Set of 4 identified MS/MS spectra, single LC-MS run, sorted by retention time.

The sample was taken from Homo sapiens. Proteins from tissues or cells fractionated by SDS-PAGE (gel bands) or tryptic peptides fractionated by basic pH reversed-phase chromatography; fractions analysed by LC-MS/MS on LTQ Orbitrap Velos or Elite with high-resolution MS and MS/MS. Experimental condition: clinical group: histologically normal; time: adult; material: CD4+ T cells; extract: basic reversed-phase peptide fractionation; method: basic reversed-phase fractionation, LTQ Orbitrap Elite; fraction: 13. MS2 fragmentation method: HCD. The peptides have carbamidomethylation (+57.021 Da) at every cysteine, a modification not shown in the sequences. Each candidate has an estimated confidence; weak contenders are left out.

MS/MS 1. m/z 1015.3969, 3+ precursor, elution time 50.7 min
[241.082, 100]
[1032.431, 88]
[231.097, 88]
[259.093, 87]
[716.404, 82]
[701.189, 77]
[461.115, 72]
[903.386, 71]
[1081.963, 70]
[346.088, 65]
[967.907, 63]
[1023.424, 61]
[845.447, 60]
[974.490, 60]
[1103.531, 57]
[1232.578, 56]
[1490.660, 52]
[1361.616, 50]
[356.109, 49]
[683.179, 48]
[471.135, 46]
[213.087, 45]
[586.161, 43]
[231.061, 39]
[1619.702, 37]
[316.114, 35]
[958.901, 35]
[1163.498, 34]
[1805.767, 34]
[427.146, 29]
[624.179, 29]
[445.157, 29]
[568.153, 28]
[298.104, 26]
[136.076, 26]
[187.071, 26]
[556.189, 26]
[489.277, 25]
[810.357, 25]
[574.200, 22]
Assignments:
y4: 489.277
y7 +GGL: 716.404
y8 +E: 845.447
y9 +E: 974.490
y10 +E: 1103.531
y11 +E: 1232.578
y12 +E: 1361.616
y13 +E: 1490.660
y14 +E: 1619.702
y14²⁺: 810.357
y16 +GE: 1805.767
y16²⁺: 903.386
y17²⁺ +E: 967.907
y18²⁺ +E: 1032.431
y19²⁺ +V: 1081.963
y20²⁺ +Y: 1163.498
b2 +EE: 259.093
y17-H2O²⁺: 958.901
y18-H2O²⁺: 1023.424
b2-H2O: 241.082
b3-H2O: 356.109
b4-H2O: 471.135
b5-H2O: 586.161
b6-H2O: 701.189
a2: 231.097
int(EG): 187.071
int(DD): 231.061
int(EEG-H2O): 298.104
int(EEG): 316.114
int(DDD): 346.088
int(EEGE): 445.157
int(DDDD): 461.115
imm Y: 136.076
Call: EEDDDDYVEEGEEEEEEEEGGLRGEK (99%)
PTMs: none
Calculated monoisotopic mass: 3043.1698 Da
Share of listed intensity explained: 89%

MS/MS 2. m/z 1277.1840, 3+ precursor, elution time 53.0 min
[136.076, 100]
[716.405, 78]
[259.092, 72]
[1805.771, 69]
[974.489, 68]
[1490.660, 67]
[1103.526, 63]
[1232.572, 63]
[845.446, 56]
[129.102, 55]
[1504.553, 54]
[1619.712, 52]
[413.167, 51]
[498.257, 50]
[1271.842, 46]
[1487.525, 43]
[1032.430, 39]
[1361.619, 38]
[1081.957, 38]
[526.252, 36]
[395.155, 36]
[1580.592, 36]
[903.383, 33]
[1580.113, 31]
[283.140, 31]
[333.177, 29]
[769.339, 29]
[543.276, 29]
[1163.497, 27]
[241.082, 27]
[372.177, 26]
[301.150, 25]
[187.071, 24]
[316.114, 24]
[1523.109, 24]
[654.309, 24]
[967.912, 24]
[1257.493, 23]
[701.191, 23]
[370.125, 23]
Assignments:
y3 +GEK: 333.177
y7: 716.405
y8 +E: 845.446
y9 +E: 974.489
y10 +E: 1103.526
y11 +E: 1232.572
y12 +E: 1361.619
y13 +E: 1490.660
y14 +E: 1619.712
y16 +GE: 1805.771
y16²⁺: 903.383
y17²⁺ +E: 967.912
y18²⁺ +E: 1032.430
y19²⁺ +V: 1081.957
y20²⁺ +Y: 1163.497
y27²⁺: 1580.113
b2 +(+43.01)-KE: 301.150
b4 +EI: 543.276
b12: 1504.553
y1-H2O: 129.102
b2-H2O: 283.140
b3-NH3: 413.167
b4-NH3: 526.252
b5-NH3: 654.309
b6-NH3: 769.339
b12-NH3: 1487.525
int(EG): 187.071
int(EE-H2O): 241.082
int(EE): 259.092
int(EEG): 316.114
int(EEI): 372.177
imm Y: 136.076
Call: (+43.01)-KEEIQDEEDDDDYVEEGEEEEEEEEGGLRGEK (99%)
PTMs: carbamylation on the N-terminus
Calculated monoisotopic mass: 3828.5253 Da
Share of listed intensity explained: 84%

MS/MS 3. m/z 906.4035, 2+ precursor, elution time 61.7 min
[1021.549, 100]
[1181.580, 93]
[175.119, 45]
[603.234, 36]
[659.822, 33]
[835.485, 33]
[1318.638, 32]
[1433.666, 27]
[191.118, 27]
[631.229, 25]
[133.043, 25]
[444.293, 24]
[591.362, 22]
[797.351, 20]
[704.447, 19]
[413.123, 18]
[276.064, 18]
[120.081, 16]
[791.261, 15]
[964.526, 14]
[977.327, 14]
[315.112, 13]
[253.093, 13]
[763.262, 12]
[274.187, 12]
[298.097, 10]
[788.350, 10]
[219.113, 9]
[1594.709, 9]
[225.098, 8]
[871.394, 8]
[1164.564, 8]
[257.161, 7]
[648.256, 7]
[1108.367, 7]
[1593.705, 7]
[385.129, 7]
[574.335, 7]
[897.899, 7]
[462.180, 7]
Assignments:
y1 +R: 175.119
y2 +V: 274.187
y4 +GL: 444.293
y5 +F: 591.362
y6 +L: 704.447
y7 +M: 835.485
y8 +E: 964.526
y9 +G: 1021.549
y10 +C: 1181.580
y11 +H: 1318.638
y11²⁺: 659.822
y12 +D: 1433.666
y13 +C: 1593.705
y13²⁺: 797.351
b2 +AF: 219.113
b5 +CDH: 631.229
b6 +C: 791.261
b8 +GE: 977.327
b9 +M: 1108.367
y2-NH3: 257.161
y5-NH3: 574.335
y13-H2O²⁺: 788.350
a2: 191.118
a5: 603.234
a6: 763.262
parent-NH3²⁺: 897.899
int(DH-CO): 225.098
int(DH): 253.093
int(CD): 276.064
int(HC): 298.097
int(CDH): 413.123
imm F: 120.081
imm C(cam): 133.043
y13 13C: 1594.709
Call: AFCDHCGEMLFGLVR (99%)
PTMs: only the fixed ones
Calculated monoisotopic mass: 1810.7953 Da
Share of listed intensity explained: 94%

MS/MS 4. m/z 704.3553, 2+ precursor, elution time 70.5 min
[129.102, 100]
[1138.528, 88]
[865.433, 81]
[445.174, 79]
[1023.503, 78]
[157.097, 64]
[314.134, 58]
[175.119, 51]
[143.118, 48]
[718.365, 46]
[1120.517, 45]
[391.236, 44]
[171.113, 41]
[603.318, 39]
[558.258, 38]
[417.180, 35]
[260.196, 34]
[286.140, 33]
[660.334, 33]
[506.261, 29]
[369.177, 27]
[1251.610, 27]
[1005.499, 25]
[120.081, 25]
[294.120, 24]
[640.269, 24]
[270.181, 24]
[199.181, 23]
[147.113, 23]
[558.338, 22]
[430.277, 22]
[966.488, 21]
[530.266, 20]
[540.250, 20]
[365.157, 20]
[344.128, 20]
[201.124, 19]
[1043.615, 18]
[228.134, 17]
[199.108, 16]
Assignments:
y1 +R: 175.119
y4 +AAL: 430.277
y5 +Q: 558.338
y6 +C: 718.365
y7 +F: 865.433
y8 +T: 966.488
y9 +G: 1023.503
y10 +D: 1138.528
y11 +L: 1251.610
b1 +(+43.01)-L: 157.097
b2 +L: 270.181
b10: 1120.517
y9-H2O: 1005.499
a1: 129.102
int(LDG): 286.140
imm F: 120.081
Call: (+43.01)-LLDGTFCQAALR (99%)
PTMs: carbamylation on the N-terminus
Calculated monoisotopic mass: 1406.6976 Da
Share of listed intensity explained: 50%